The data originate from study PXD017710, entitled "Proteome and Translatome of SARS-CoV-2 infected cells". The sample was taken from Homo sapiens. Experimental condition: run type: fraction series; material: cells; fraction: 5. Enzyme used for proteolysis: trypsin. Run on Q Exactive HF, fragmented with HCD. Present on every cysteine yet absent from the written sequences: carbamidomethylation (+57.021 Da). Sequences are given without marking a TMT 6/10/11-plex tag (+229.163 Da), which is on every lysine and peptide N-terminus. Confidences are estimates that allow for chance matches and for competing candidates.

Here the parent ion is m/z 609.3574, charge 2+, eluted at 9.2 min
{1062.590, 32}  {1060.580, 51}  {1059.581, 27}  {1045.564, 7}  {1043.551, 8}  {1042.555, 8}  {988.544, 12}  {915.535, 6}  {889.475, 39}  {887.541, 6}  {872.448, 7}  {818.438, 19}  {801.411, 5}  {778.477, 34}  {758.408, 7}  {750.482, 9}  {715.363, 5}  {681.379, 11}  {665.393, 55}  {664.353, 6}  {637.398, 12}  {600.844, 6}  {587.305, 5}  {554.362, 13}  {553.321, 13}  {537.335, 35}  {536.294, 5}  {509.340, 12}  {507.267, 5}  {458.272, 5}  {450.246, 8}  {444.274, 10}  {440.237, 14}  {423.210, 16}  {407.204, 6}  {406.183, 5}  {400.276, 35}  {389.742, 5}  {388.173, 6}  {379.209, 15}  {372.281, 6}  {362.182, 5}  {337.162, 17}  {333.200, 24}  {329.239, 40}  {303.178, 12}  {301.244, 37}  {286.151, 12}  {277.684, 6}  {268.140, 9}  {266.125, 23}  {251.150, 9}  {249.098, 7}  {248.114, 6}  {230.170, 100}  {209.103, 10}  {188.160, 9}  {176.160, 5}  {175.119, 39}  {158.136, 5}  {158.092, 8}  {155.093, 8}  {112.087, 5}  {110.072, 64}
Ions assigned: y1 +R at 175.119, y2 +Q at 303.178, y3 +H at 440.237, y4 +L at 553.321, y5 +Q at 681.379, y6 +H at 818.438, y7 +A at 889.475, b1 +V at 329.239, b2 +A at 400.276, b3 +H at 537.335, b4 +Q at 665.393, b4²⁺ at 333.200, b5 +L at 778.477, b5²⁺ at 389.742, b6 +H at 915.535, b6²⁺ at 458.272, y1-NH3 at 158.092, y2-NH3 at 286.151, y3-NH3 at 423.210, y4-NH3 at 536.294, y5-NH3 at 664.353, y6-NH3 at 801.411, y7-NH3 at 872.448, a1 at 301.244, a2 at 372.281, a3 at 509.340, a4 at 637.398, a5 at 750.482, a6 at 887.541, prec-NH3²⁺ at 600.844, internal-AH at 209.103, internal-LH at 251.150, internal-HQ at 266.125, internal-AHQ at 337.162, internal-HQL at 379.209, internal-AHQL at 450.246, internal-QLHQ at 507.267, imm H at 110.072, imm R-NH3 at 112.087, cleaved tag at 230.170
Proposed sequence: VAHQLHQR
Probability correct: 99%
Modified residues: only the fixed ones
Mass error: +0.9 ppm
Explained intensity: 75%
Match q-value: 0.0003
Stretches of unproven order: none